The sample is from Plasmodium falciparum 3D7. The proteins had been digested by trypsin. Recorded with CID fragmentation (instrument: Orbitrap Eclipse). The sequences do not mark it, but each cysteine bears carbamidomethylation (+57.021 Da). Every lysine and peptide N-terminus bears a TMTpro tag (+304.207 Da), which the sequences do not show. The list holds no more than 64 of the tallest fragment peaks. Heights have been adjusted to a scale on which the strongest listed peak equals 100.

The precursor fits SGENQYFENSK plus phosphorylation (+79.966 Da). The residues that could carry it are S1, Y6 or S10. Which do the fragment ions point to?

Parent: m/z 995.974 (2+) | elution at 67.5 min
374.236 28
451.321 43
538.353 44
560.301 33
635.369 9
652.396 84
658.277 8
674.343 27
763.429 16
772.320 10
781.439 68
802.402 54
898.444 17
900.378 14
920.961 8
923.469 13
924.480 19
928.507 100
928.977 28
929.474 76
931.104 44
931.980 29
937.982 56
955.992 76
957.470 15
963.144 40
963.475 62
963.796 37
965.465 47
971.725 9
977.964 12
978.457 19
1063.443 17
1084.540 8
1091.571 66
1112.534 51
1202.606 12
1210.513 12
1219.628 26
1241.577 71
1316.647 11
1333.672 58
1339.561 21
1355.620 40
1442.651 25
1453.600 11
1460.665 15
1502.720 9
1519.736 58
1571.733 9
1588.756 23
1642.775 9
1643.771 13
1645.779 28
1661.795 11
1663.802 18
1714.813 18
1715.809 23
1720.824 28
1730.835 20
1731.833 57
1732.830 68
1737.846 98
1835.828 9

With the modification at S1, the peptide reads S[Phospho]GENQYFENSK. On the basis of y6 at 1091.571, y8 at 1333.672 and y10 at 1519.736, the site that fits is S1, not Y6. The signal assigned to y3 at 652.396, y4 at 781.439 and y5 at 928.507 is compatible with S1 and not with S10.

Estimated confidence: 99%
Assigned peaks: 451.321: y1; 538.353: y2; 560.301: b3-H3PO4; 635.369: y3-NH3; 652.396: y3; 658.277: b3; 674.343: b4-H3PO4; 763.429: y4-H2O; 772.320: b4; 781.439: y4; 802.402: b5-H3PO4; 900.378: b5; 928.507: y5; 965.465: b6-H3PO4; 1063.443: b6; 1091.571: y6; 1112.534: b7-H3PO4; 1202.606: y7-NH3; 1210.513: b7; 1219.628: y7; 1241.577: b8-H3PO4; 1316.647: y8-NH3; 1333.672: y8; 1339.561: b8; 1355.620: b9-H3PO4; 1442.651: b10-H3PO4; 1453.600: b9; 1502.720: y10-NH3; 1519.736: y10